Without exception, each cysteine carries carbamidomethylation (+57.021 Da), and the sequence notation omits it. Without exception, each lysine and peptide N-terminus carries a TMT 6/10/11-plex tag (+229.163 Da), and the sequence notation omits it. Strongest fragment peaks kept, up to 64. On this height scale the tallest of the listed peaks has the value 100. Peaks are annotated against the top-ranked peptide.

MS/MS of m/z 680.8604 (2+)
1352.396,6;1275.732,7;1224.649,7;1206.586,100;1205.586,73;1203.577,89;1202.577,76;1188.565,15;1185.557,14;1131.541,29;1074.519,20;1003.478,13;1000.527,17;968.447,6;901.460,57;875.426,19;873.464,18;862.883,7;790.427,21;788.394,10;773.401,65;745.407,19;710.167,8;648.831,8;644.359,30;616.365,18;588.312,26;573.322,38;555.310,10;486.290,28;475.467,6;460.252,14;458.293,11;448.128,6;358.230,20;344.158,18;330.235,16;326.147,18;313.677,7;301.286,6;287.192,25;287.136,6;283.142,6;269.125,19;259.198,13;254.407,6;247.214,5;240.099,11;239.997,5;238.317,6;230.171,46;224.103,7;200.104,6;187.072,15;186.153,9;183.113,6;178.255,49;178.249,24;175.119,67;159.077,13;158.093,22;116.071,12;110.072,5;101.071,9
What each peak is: [(175.119, "y1"), (460.252, "y4"), (588.312, "y5"), (788.394, "y7"), (875.426, "y8"), (1003.478, "y9"), (1074.519, "y10"), (287.192, "b1"), (358.230, "b2"), (486.290, "b3"), (573.322, "b4"), (644.359, "b5"), (773.401, "b6"), (901.460, "b7"), (1000.527, "b8"), (158.093, "y1-NH3"), (287.136, "y2-NH3"), (344.158, "y3-NH3"), (555.310, "b4-H2O"), (259.198, "a1"), (330.235, "a2"), (458.293, "a3"), (616.365, "a5"), (745.407, "a6"), (873.464, "a7"), (101.071, "immonium Q"), (230.171, "whole tag")]
Candidate: GAQSAEQVGER
Confidence: very high, 99%
Monoisotopic mass: 1359.6945 Da; Precursor mass error: +8.6 ppm; Intensity explained: 48%; Cleavages seen: 9 of 10; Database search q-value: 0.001; Protein's organism: Desulfitobacterium hafniense; Neutral mass: 1359.706 Da; Order not fixed by the main ion series: G9-E10

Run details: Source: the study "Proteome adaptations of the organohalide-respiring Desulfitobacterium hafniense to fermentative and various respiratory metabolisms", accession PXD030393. The sample was taken from Desulfitobacterium hafniense DCB-2. Digestion enzyme: trypsin. MS instrument: Orbitrap Fusion Lumos | fragmentation: HCD.